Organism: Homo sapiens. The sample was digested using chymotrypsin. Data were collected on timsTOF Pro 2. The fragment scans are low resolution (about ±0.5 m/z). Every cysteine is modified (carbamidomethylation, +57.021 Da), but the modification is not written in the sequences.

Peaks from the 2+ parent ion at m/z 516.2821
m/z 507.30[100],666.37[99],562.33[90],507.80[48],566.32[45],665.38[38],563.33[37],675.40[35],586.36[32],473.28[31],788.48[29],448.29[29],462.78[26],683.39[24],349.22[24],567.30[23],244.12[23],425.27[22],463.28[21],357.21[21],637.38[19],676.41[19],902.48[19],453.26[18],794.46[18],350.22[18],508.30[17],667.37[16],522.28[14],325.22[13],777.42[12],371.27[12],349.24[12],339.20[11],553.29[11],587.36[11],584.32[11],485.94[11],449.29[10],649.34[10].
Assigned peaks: [(349.22, "y3 +KMA"), (448.29, "y4 +V"), (562.33, "y5 +N"), (675.40, "y6 +L"), (788.48, "y7 +L"), (244.12, "b2 +QD"), (357.21, "b3 +L"), (584.32, "b5 +LN"), (683.39, "b6 +V"), (339.20, "b3-H2O"), (453.26, "b4-NH3"), (566.32, "b5-H2O"), (665.38, "b6-H2O"), (666.37, "b6-NH3"), (794.46, "b7-NH3"), (507.30, "precursor-H2O++"), (449.29, "y4 iso1"), (563.33, "y5 iso1"), (667.37, "b6-NH3 iso1"), (676.41, "y6 iso1")]
Proposed peptides: {"QDLLNVKMA": "99%"}
Modifications: none | Intensity explained: 65% | Observed mass: 1030.550 Da | Order taken from the database: Q1-D2, K7-A9